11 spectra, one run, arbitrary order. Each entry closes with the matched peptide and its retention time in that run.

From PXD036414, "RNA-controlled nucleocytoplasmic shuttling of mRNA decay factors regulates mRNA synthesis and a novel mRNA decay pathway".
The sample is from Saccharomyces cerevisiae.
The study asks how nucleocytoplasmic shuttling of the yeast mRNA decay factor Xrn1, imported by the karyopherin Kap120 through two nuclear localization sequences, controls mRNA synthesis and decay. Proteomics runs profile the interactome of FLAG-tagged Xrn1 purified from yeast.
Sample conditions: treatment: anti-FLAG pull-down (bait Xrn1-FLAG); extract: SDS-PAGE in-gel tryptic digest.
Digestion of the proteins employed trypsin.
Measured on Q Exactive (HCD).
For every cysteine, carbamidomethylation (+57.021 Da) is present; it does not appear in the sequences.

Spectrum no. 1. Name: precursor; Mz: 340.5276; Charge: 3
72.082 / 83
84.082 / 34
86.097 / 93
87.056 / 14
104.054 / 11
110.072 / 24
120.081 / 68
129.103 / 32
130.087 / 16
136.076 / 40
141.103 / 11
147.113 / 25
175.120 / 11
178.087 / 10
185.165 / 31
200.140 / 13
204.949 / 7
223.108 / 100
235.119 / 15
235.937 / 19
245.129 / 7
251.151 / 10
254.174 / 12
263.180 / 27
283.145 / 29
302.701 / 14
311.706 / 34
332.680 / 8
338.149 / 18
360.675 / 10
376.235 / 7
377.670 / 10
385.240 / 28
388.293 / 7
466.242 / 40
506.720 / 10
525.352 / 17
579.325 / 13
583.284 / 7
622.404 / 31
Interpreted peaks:
- 223.108: a2
- 86.097: Imm-L/I
- 120.081: Imm-F
- 136.076: Imm-Y
- 84.082: Imm-K-NH3
- 311.706: y5²⁺
- 129.103: y1-H2O
- 622.404: y5
- 385.240: y6²⁺
- 263.180: y4²⁺
- 147.113: y1
- 110.072: Imm-H
- 525.352: y4
- 130.087: y1-NH3
- 235.119: int(PH)
- 251.151: int(HL)
- 388.293: y3
- 245.129: int(FP)
Shortlist: {"SYFPHLKK": 0.99}
Eluted at 64.9 min

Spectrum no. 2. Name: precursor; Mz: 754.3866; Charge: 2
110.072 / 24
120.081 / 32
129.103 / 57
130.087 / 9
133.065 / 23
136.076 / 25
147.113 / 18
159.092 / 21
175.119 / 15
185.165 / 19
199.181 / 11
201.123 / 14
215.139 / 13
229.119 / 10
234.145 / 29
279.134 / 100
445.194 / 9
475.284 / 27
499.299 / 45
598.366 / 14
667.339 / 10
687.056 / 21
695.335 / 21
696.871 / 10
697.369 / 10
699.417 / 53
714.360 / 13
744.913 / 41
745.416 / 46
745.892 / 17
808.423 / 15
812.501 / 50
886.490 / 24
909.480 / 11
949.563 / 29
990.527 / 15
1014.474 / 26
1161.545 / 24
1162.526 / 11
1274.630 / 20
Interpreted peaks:
- 129.103: y1-H2O
- 120.081: Imm-F
- 234.145: y2
- 1014.474: b8
- 1161.545: b9
- 1274.630: b10
- 147.113: y1
- 201.123: a2
- 229.119: b2
- 697.369: y11²⁺ iso1
- 696.871: y11²⁺
- 130.087: y1-NH3
Shortlist: {"DIEREEIEFLSK": 0.99}
Probably mixed in: ELSDLHLTVPNLR (2+), giving y1 175.119, b4 445.194, y4 499.299, y5 598.366, b6 695.335, y6 699.417, b7 808.423, y7 812.501, y8 949.563
Eluted at 92.9 min

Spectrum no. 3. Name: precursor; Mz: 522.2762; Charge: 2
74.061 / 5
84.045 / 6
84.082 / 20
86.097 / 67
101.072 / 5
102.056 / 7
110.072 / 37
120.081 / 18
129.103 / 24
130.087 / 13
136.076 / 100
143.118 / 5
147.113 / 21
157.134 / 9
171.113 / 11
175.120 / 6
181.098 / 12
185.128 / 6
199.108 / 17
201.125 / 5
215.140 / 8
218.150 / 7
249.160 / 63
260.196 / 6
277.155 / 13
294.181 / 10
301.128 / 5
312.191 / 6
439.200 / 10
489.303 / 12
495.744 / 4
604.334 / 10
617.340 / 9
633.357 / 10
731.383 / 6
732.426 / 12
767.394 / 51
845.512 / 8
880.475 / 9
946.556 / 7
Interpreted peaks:
- 136.076: Imm-Y
- 86.097: Imm-L/I
- 249.160: a2
- 767.394: y6
- 129.103: y1-H2O
- 147.113: y1
- 84.082: Imm-K-NH3
- 130.087: y1-NH3
- 277.155: b2
- 489.303: y4
- 604.334: y5
- 880.475: y7
- 260.196: y2
- 84.045: Imm-Q-NH3
- 101.072: Imm-Q
- 74.061: Imm-T
Shortlist: {"YLYDTQLK": 0.98}
Eluted at 75.4 min

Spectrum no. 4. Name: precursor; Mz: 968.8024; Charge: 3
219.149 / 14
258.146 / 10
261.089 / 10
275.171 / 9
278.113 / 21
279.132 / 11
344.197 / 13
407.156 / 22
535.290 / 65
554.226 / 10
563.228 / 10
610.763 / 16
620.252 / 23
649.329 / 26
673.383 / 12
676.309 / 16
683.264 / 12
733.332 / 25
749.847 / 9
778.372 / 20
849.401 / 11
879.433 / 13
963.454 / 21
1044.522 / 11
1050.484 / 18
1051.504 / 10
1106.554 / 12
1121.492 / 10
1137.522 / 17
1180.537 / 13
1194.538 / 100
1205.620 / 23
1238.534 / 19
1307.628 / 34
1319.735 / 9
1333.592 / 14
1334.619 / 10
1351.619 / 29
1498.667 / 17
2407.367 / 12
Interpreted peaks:
- 1194.538: y11
- 535.290: y4
- 1307.628: y12
- 1351.619: b12
- 649.329: y5
- 407.156: b3
- 963.454: y8
- 278.113: b2
- 778.372: y6
- 1238.534: b11
- 1050.484: y9
- 1498.667: b13
- 1137.522: y10
- 1333.592: b12-H2O
- 683.264: b5
- 849.401: y7
- 258.146: y2-NH3
- 261.089: b2-NH3
- 554.226: b4
- 275.171: y2
Shortlist: {"YNEFEGSPNSLLFVLGSSNAENPYQK": 0.90}
Eluted at 106.3 min

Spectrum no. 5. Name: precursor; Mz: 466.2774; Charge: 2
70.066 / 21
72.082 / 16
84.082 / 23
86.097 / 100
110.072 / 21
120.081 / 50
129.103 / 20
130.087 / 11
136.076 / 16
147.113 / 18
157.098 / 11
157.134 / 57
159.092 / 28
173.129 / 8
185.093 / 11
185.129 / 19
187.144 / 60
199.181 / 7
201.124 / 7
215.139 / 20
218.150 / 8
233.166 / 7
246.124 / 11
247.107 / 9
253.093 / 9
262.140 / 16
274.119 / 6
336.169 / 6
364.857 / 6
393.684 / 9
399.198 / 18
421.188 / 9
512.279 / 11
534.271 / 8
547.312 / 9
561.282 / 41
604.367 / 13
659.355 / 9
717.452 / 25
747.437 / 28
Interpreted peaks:
- 86.097: Imm-L/I
- 157.134: a2
- 84.082: Imm-K-NH3
- 129.103: y1-H2O
- 185.129: b2
- 147.113: y1
- 130.087: y1-NH3
- 547.312: y5
- 218.150: y2
- 201.124: y2-NH3
Shortlist: {"ALSIDTIAK": 0.99}
Eluted at 78.4 min

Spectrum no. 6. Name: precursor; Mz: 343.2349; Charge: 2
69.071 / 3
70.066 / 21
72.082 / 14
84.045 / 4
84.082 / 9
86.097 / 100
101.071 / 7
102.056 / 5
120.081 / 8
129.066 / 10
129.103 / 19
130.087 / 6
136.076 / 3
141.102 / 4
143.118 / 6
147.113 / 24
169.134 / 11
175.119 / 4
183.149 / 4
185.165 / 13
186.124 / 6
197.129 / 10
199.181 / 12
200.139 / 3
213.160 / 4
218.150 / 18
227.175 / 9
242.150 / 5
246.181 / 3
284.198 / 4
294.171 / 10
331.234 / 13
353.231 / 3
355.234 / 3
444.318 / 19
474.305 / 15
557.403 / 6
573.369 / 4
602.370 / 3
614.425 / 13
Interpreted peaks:
- 86.097: Imm-L/I
- 147.113: y1
- 129.103: y1-H2O
- 444.318: y4
- 218.150: y2
- 331.234: y3
- 614.425: y6
- 199.181: int(II-CO)
- 129.066: b2
- 84.082: Imm-K-NH3
- 227.175: int(II)
- 101.071: a2
- 557.403: y5
- 130.087: y1-NH3
- 242.150: b3
- 284.198: int(GII)
- 200.139: y2-H2O
- 355.234: b4
Shortlist: {"AGIIIAK": 0.99}
Eluted at 65.4 min

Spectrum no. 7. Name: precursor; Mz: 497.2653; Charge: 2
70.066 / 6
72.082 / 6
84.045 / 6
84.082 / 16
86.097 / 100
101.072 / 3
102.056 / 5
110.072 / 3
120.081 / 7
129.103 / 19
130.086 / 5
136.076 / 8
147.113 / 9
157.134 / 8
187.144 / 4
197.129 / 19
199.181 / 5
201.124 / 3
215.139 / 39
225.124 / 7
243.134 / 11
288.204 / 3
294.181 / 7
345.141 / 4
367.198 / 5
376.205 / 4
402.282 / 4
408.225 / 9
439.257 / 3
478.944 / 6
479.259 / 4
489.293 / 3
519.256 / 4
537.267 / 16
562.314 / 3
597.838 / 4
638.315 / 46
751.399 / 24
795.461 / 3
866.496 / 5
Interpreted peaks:
- 86.097: Imm-L/I
- 638.315: y5
- 215.139: a2
- 751.399: y6
- 129.103: y1-H2O
- 84.082: Imm-K-NH3
- 537.267: y4
- 243.134: b2
- 147.113: y1
- 408.225: y3
- 294.181: y2
- 120.081: Imm-F
- 225.124: b2-H2O
- 84.045: Imm-E-H2O
- 367.198: y6-H2O²⁺
- 102.056: a1
- 130.086: y1-NH3
- 519.256: y4-H2O
- 345.141: int(TEN)
- 376.205: y6²⁺
- 439.257: b4-H2O
Shortlist: {"ELLTENFK": 0.99}
Eluted at 78.5 min

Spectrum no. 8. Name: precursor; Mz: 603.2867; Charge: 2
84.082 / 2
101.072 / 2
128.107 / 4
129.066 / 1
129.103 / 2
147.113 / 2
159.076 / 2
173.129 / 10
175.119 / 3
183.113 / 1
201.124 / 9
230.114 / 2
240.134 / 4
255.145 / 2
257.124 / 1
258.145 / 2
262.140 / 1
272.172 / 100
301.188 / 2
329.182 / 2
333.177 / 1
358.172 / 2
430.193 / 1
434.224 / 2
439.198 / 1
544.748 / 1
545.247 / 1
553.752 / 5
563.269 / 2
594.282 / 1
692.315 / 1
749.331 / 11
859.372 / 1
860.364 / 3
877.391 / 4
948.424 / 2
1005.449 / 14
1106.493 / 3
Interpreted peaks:
- 1005.449: y10
- 749.331: y7
- 173.129: a2
- 201.124: b2
- 553.752: y11²⁺
- 877.391: y8
- 240.134: b3-H2O
- 860.364: y8-NH3
- 1106.493: y11
- 129.103: y1-H2O
- 101.072: Imm-Q
- 159.076: int(TG)
- 948.424: y9
- 329.182: b4
- 230.114: int(TGA)
- 434.224: y4
- 301.188: a4
- 358.172: int(TGAQ)
- 258.145: b3
- 84.082: Imm-K-NH3
- 563.269: y5
- 147.113: y1
- 594.282: precursor-H2O²⁺
- 439.198: y8²⁺
- 333.177: y3
- 430.193: y8-H2O²⁺
- 183.113: b2-H2O
- 692.315: y6
- 129.066: int(GA)
- 859.372: y8-H2O
- 262.140: y2
- 545.247: y11-H2O²⁺ iso1
- 257.124: int(GAQ)
- 544.748: y11-H2O²⁺
Shortlist: {"VTGAQGEETADK": 0.99}
Eluted at 44.9 min

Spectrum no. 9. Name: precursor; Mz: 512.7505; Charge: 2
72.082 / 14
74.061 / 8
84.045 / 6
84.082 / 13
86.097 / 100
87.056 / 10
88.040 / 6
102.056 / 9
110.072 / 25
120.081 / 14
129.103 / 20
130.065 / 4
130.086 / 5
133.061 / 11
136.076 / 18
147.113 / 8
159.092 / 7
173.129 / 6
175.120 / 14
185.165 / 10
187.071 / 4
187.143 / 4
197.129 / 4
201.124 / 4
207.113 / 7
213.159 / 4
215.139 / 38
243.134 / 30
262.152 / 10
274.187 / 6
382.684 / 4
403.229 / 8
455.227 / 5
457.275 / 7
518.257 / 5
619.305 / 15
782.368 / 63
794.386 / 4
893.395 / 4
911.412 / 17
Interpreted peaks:
- 86.097: Imm-L/I
- 782.368: y6
- 215.139: a2
- 243.134: b2
- 136.076: Imm-Y
- 911.412: y7
- 619.305: y5
- 72.082: Imm-V
- 175.120: y1
- 102.056: Imm-E
- 74.061: Imm-T
- 403.229: y3
- 88.040: Imm-D
- 274.187: y2
- 84.045: Imm-E-H2O
- 518.257: y4
- 893.395: y7-H2O
- 382.684: y6-H2O²⁺
Shortlist: {"IEYTDEVR": 0.99}
Eluted at 64.2 min

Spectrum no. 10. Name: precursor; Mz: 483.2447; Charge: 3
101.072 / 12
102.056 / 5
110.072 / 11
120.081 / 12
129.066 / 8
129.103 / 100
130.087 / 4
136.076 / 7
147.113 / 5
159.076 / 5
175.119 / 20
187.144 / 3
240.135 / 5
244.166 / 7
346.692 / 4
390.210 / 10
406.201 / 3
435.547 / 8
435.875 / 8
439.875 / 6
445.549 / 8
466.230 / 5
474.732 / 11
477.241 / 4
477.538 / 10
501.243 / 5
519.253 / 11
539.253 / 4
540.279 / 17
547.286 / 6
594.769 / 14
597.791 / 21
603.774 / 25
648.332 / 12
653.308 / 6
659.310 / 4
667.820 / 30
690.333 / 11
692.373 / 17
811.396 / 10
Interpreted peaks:
- 667.820: y10²⁺
- 603.774: y9²⁺
- 175.119: y1
- 594.769: y9-H2O²⁺
- 648.332: y5
- 474.732: y7²⁺
- 110.072: Imm-H
- 811.396: y6
- 445.549: y10³⁺
- 136.076: Imm-Y
- 547.286: y4
- 102.056: Imm-E
- 659.310: y10-NH3²⁺
- 477.241: precursor-H2O³⁺
- 539.253: y8²⁺
- 406.201: y6²⁺
Shortlist: {"IKEEHYTEKDR": 0.99}
Eluted at 44.6 min

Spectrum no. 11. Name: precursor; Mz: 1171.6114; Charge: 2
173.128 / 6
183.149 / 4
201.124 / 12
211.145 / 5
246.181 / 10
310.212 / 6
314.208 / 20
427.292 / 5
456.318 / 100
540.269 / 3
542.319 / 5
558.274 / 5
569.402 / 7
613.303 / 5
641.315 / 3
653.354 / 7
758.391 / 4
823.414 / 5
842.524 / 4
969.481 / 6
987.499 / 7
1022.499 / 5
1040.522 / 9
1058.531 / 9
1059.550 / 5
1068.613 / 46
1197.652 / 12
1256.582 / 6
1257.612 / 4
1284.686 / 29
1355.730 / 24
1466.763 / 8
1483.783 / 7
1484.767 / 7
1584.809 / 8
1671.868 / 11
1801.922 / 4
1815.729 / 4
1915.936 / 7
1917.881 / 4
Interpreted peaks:
- 456.318: y4
- 1068.613: y9
- 1284.686: y11
- 1355.730: y12
- 314.208: b3
- 201.124: b2
- 1197.652: y10
- 1671.868: y15
- 246.181: y2
- 1040.522: b10-H2O
- 1058.531: b10
- 1466.763: y13-NH3
- 653.354: b6-H2O
- 569.402: y5
- 987.499: b9
- 1483.783: y13
- 1915.936: y17
- 173.128: a2
- 969.481: b9-H2O
- 310.212: int(PIV)
- 613.303: int(PECLI)
- 542.319: b5
- 427.292: b4
- 211.145: int(IP)
- 758.391: b7
- 183.149: int(IP-CO)
- 842.524: y7
Shortlist: {"TVLIDESTQASEPECLIPIVK": 0.99}
Eluted at 99.7 min